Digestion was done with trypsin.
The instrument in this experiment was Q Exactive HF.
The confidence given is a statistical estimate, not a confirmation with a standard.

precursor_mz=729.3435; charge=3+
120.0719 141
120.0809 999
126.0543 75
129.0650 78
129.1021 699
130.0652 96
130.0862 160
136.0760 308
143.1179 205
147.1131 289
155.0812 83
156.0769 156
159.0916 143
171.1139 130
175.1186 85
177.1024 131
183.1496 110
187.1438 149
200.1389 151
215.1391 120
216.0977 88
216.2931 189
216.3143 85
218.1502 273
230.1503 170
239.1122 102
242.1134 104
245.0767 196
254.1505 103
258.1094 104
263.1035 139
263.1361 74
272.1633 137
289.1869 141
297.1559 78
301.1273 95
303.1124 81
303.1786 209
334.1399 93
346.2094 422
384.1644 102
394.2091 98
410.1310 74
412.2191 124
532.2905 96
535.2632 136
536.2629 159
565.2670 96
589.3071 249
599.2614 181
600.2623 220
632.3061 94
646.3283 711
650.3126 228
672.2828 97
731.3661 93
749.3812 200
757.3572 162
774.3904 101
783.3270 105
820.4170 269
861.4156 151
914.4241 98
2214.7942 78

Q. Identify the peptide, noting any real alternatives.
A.
  AGETKYVAFDENSQGGWGAAK - 0.99

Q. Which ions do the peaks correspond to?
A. 120.0809: imm(F) | 129.0650: b(2)+ | 129.1021: y(1)-H2O+ | 130.0862: y(1)-NH3+ | 136.0760: imm(Y) | 143.1179: int(VA-CO) | 147.1131: y(1)+ | 159.0916: imm(W) | 171.1139: int(VA) | 200.1389: y(2)-H2O+ | 216.0977: int(SQ) | 218.1502: y(2)+ | 230.1503: int(TK) | 245.0767: int(DE) | 258.1094: b(3)+ | 263.1035: int(FD) | 263.1361: int(YV) | 272.1633: y(3)-NH3+ | 289.1869: y(3)+ | 301.1273: int(GGW) | 334.1399: int(AFD) | 346.2094: y(4)+ | 532.2905: y(5)+ | 589.3071: y(6)+ | 632.3061: b(6)-H2O+ | 646.3283: y(7)+ | 650.3126: b(6)+ | 731.3661: b(7)-H2O+ | 749.3812: b(7)+ | 757.3572: y(8)-NH3+ | 774.3904: y(8)+ | 820.4170: b(8)+ | 861.4156: y(9)+ | 914.4241: y(17)++

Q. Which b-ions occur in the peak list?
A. b2, b3, b6, b7 and b8.

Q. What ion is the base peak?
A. m/z 120.0809 is labelled imm(F), which refers to the immonium ion of phenylalanine.

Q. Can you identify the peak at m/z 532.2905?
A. The peak at m/z 532.2905 comes from y(5)+, that is, the last 5 residues (WGAAK), charge 1+.